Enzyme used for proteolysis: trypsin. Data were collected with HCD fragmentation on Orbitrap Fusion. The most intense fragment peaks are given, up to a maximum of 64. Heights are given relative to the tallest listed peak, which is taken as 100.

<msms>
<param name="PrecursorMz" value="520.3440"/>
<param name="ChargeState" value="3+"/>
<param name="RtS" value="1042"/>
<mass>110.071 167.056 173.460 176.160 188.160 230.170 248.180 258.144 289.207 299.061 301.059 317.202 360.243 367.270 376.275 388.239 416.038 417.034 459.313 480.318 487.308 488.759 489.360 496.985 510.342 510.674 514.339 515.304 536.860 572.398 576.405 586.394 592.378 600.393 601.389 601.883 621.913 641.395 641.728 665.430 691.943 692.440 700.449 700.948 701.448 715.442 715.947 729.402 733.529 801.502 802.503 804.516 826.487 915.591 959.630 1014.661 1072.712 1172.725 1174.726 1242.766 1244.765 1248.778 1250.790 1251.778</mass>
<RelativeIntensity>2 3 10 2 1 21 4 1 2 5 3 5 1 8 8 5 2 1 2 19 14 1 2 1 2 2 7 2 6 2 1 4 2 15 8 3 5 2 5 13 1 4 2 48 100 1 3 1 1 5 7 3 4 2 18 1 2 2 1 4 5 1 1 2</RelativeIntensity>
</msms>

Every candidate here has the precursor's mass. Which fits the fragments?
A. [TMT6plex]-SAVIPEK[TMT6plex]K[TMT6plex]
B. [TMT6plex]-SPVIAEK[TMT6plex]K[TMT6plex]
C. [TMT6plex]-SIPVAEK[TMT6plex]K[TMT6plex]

A - [TMT6plex]-SAVIPEK[TMT6plex]K[TMT6plex]. How many b and y ions does each candidate match? 15 for A, 7 for B and 7 for C.

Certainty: very high, 99%
Fragment annotation:
* 376.275 = y1
* 733.529 = y2
* 367.270 = y2++
* 959.630 = y4
* 480.318 = y4++
* 1072.712 = y5
* 536.860 = y5++
* 586.394 = y6++
* 621.913 = y7++
* 317.202 = b1
* 388.239 = b2
* 487.308 = b3
* 600.393 = b4
* 826.487 = b6
* 592.378 = b7++
* 289.207 = a1
* 360.243 = a2
* 459.313 = a3
* 572.398 = a4
* 514.339 = precursor-H2O+++
* 230.170 = cleaved tag